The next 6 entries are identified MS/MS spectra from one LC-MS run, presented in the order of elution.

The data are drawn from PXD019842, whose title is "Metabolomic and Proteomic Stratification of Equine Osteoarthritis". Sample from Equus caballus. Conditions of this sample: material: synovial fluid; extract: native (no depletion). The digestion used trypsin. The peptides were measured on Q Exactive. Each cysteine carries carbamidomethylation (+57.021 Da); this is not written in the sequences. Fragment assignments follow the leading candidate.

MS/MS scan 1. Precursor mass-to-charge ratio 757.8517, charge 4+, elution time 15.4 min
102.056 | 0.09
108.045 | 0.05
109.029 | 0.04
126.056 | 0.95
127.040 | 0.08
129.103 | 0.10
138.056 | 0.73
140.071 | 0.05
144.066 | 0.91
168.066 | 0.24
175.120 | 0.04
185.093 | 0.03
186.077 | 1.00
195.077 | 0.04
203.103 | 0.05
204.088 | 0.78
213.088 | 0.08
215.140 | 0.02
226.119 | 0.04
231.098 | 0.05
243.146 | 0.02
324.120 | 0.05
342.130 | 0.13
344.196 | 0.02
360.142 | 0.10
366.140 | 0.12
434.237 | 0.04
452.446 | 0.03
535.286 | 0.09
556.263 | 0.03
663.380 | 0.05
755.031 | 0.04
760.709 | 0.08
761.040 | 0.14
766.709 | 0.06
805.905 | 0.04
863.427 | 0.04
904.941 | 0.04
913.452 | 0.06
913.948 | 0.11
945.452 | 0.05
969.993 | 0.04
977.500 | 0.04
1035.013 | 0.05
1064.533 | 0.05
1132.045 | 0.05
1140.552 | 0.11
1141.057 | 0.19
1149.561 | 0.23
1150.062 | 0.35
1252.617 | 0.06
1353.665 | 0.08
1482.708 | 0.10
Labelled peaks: {"175.12": "y1", "434.24": "y4", "535.29": "y5", "663.38": "y6", "977.50": "y9", "1064.53": "y10", "1252.62": "y12", "1353.67": "y13", "1482.71": "y14", "805.91": "y15(2+)", "913.45": "y17(2+)", "969.99": "y18(2+)", "231.10": "b2", "360.14": "b3", "945.45": "b8", "904.94": "y17-NH3(2+)", "213.09": "b2-H2O", "342.13": "b3-H2O", "556.26": "b5-H2O", "102.06": "a1", "203.10": "a2", "138.06": "oxonium HexNAc fragment", "144.07": "oxonium HexNAc fragment", "168.07": "oxonium HexNAc-2H2O", "186.08": "oxonium HexNAc-H2O", "204.09": "oxonium HexNAc", "366.14": "oxonium HexHexNAc", "766.71": "Y0(3+)", "1149.56": "Y0(2+)", "215.14": "internal IT", "243.15": "internal NK", "344.20": "internal TNK", "913.95": "y17(2+) isotope", "1150.06": "Y0(2+) isotope"}
First choice: ETEITNKETSTSANEKTTSAR with O-linked sugar of composition HexNAc2Hex2 (+730.264 Da); the site is not settled
Probability correct: 0.90

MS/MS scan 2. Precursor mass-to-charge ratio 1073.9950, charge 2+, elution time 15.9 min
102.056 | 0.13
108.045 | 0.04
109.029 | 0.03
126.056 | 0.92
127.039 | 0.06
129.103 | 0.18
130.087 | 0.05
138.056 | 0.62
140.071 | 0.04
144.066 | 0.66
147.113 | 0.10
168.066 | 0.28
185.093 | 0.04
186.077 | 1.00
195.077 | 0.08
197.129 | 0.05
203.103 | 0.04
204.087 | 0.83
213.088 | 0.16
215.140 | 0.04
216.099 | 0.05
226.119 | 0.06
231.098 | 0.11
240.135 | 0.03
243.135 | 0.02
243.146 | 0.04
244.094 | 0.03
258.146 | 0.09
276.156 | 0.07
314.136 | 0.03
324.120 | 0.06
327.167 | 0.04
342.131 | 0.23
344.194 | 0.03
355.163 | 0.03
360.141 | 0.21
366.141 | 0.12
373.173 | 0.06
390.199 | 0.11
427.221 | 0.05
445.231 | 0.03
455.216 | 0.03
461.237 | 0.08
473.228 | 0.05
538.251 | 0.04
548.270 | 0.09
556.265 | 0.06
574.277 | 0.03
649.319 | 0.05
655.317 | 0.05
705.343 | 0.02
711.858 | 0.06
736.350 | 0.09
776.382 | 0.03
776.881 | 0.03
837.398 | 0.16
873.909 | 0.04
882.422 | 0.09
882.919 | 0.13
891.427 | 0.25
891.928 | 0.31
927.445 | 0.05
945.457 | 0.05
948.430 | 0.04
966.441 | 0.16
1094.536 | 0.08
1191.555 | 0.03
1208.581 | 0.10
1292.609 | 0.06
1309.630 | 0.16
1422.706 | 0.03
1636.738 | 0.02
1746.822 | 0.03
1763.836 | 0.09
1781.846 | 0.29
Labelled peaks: {"147.11": "y1", "276.16": "y2", "390.20": "y3", "461.24": "y4", "548.27": "y5", "649.32": "y6", "736.35": "y7", "837.40": "y8", "966.44": "y9", "1094.54": "y10", "1208.58": "y11", "1309.63": "y12", "655.32": "y12(2+)", "1422.71": "y13", "711.86": "y13(2+)", "776.38": "y14(2+)", "231.10": "b2", "360.14": "b3", "473.23": "b4", "574.28": "b5", "945.46": "b8", "129.10": "y1-H2O", "130.09": "y1-NH3", "258.15": "y2-H2O", "373.17": "y3-NH3", "948.43": "y9-H2O", "1191.56": "y11-NH3", "1292.61": "y12-NH3", "213.09": "b2-H2O", "342.13": "b3-H2O", "455.22": "b4-H2O", "556.27": "b5-H2O", "927.45": "b8-H2O", "102.06": "a1", "203.10": "a2", "445.23": "a4", "138.06": "oxonium HexNAc fragment", "144.07": "oxonium HexNAc fragment", "168.07": "oxonium HexNAc-2H2O", "186.08": "oxonium HexNAc-H2O", "204.09": "oxonium HexNAc", "366.14": "oxonium HexHexNAc", "891.43": "Y0(2+)", "1781.85": "Y0", "197.13": "internal IT-H2O", "215.14": "internal IT", "216.10": "internal TN", "243.14": "internal EI", "243.15": "internal NK", "244.09": "internal NE", "344.19": "internal TNK", "776.88": "y14(2+) isotope", "891.93": "Y0(2+) isotope"}
First choice: ETEITNKETSTSANEK plus O-linked sugar of composition HexNAc1Hex1 (+365.132 Da), site not determined
Probability correct: 0.90

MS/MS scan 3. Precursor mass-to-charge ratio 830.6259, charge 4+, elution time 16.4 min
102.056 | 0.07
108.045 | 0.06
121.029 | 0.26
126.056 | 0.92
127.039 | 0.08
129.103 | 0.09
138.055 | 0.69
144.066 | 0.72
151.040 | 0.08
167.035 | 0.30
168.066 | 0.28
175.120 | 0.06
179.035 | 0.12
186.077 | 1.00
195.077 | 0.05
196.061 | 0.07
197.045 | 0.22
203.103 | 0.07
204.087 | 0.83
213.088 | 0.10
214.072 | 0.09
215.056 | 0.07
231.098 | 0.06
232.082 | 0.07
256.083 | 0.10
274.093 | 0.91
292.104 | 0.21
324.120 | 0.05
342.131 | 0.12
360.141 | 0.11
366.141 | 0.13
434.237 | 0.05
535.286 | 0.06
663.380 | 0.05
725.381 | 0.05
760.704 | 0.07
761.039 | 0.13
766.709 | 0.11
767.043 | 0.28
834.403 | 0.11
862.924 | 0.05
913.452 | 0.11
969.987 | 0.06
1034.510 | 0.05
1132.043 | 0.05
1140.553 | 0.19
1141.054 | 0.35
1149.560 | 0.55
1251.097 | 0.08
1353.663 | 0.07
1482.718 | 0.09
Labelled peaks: {"175.12": "y1", "434.24": "y4", "535.29": "y5", "663.38": "y6", "1353.66": "y13", "1482.72": "y14", "862.92": "y16(2+)", "913.45": "y17(2+)", "969.99": "y18(2+)", "1034.51": "y19(2+)", "231.10": "b2", "360.14": "b3", "213.09": "b2-H2O", "342.13": "b3-H2O", "102.06": "a1", "203.10": "a2", "138.06": "oxonium HexNAc fragment", "144.07": "oxonium HexNAc fragment", "168.07": "oxonium HexNAc-2H2O", "186.08": "oxonium HexNAc-H2O", "204.09": "oxonium HexNAc", "274.09": "oxonium NeuAc-H2O", "292.10": "oxonium NeuAc", "366.14": "oxonium HexHexNAc", "766.71": "Y0(3+)", "834.40": "Y1(3+)", "1149.56": "Y0(2+)", "1251.10": "Y1(2+)", "767.04": "Y0(3+) isotope"}
First choice: ETEITNKETSTSANEKTTSAR with O-linked sugar of composition HexNAc2Hex2NeuAc1 (+1021.360 Da); the site is not settled
Probability correct: 0.90

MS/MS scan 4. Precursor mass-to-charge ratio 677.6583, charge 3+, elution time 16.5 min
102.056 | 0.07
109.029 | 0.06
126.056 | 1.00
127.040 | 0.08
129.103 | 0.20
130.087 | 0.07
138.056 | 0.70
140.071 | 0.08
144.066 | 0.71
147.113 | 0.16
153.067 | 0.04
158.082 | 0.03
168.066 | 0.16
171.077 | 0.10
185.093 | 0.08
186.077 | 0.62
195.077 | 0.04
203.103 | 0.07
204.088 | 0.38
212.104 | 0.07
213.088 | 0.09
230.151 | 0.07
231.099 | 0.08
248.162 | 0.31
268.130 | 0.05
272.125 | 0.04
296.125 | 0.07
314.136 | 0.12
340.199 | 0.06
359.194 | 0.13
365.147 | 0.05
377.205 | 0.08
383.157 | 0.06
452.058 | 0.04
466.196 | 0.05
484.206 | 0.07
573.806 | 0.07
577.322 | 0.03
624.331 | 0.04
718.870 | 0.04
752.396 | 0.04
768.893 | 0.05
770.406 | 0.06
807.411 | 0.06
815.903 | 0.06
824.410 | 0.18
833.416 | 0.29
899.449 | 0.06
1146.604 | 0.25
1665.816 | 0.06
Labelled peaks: {"147.11": "y1", "248.16": "y2", "377.21": "y3", "577.32": "y5", "807.41": "y7", "1146.60": "y10", "573.81": "y10(2+)", "624.33": "y11(2+)", "768.89": "y14(2+)", "231.10": "b2", "129.10": "y1-H2O", "130.09": "y1-NH3", "230.15": "y2-H2O", "359.19": "y3-H2O", "213.09": "b2-H2O", "314.14": "b3-H2O", "102.06": "a1", "203.10": "a2", "138.06": "oxonium HexNAc fragment", "144.07": "oxonium HexNAc fragment", "168.07": "oxonium HexNAc-2H2O", "186.08": "oxonium HexNAc-H2O", "204.09": "oxonium HexNAc", "833.42": "Y0(2+)", "1665.82": "Y0", "212.10": "internal PN", "340.20": "internal PNK"}
First choice: ETTSTPNKETTVETK and O-linked sugar of composition HexNAc1Hex1 (+365.132 Da), position not fixed by the fragments
Probability correct: 0.90

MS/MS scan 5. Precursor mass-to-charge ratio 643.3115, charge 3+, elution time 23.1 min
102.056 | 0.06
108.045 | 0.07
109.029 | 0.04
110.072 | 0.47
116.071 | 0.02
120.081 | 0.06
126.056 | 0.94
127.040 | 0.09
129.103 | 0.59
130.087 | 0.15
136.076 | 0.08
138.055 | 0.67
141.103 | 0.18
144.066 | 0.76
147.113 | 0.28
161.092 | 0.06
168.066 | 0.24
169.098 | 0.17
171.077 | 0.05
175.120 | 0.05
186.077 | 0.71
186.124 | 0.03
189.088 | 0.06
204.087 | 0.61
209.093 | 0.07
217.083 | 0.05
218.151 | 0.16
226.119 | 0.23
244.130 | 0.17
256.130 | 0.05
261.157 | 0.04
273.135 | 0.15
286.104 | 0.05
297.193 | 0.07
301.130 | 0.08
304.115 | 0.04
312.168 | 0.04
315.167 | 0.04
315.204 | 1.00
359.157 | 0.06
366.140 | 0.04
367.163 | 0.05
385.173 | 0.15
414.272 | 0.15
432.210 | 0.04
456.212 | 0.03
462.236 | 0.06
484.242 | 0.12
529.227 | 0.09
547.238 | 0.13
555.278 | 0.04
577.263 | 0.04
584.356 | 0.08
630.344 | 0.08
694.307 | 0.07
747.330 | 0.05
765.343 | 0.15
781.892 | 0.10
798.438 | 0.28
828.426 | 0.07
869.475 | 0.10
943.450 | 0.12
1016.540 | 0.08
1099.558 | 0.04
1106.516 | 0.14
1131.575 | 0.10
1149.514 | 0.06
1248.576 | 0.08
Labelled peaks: {"147.11": "y1", "218.15": "y2", "315.20": "y3", "414.27": "y4", "630.34": "y6", "798.44": "y8", "869.48": "y9", "1016.54": "y10", "1131.58": "y11", "189.09": "b2", "304.12": "b3", "432.21": "b4", "547.24": "b5", "694.31": "b6", "765.34": "b7", "1149.51": "b11", "1248.58": "b12", "129.10": "y1-H2O", "130.09": "y1-NH3", "297.19": "y3-H2O", "171.08": "b2-H2O", "286.10": "b3-H2O", "529.23": "b5-H2O", "747.33": "b7-H2O", "161.09": "a2", "138.06": "oxonium HexNAc fragment", "144.07": "oxonium HexNAc fragment", "168.07": "oxonium HexNAc-2H2O", "186.08": "oxonium HexNAc-H2O", "204.09": "oxonium HexNAc", "366.14": "oxonium HexHexNAc", "781.89": "Y0(2+)", "141.10": "internal AP-CO", "169.10": "internal AP", "217.08": "internal SE", "244.13": "internal DK", "256.13": "internal PAS", "359.16": "internal DKD", "385.17": "internal PASE", "462.24": "internal KDFA", "484.24": "internal PASEV", "102.06": "E immonium", "120.08": "F immonium"}
First choice: TSDKDFAPASEVPAK and O-linked sugar of composition HexNAc1Hex1 (+365.132 Da), position not fixed by the fragments
Probability correct: 0.90

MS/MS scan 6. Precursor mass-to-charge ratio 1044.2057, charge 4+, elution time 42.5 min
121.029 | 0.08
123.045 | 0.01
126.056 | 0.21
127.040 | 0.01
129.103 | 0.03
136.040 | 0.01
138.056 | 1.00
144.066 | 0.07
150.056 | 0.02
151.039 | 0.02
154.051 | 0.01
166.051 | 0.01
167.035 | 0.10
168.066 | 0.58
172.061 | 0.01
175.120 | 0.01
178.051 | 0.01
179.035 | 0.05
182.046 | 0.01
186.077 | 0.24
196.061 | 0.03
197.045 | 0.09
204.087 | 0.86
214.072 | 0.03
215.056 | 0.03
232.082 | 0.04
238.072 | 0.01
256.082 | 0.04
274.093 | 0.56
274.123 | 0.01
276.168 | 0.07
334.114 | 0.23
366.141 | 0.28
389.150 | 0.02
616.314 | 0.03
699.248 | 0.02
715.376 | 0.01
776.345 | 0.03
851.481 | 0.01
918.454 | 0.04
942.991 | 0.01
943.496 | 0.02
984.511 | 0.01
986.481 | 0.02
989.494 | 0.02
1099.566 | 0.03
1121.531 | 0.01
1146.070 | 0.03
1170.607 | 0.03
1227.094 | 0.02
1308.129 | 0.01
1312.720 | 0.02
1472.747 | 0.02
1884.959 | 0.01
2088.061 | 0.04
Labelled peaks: {"175.12": "y1", "276.17": "y2", "715.38": "y6", "616.31": "b5", "776.35": "b6", "986.48": "b8", "1099.57": "b9", "1170.61": "b10", "138.06": "oxonium HexNAc fragment", "144.07": "oxonium HexNAc fragment", "168.07": "oxonium HexNAc-2H2O", "186.08": "oxonium HexNAc-H2O", "204.09": "oxonium HexNAc", "274.09": "oxonium NeuAc-H2O", "366.14": "oxonium HexHexNAc", "942.99": "Y0(2+)", "1146.07": "Y2(2+)", "1227.09": "Y3(2+)", "1308.13": "Y4(2+)", "1884.96": "Y0", "2088.06": "Y1", "274.12": "internal CL", "389.15": "internal CLD", "943.50": "Y0(2+) isotope"}
First choice: KVCLDCPLLAPLNDTR, glycosylated (about 2288 Da of glycan, composition uncertain), taking the precursor as the M+1 isotope peak
Probability correct: 0.90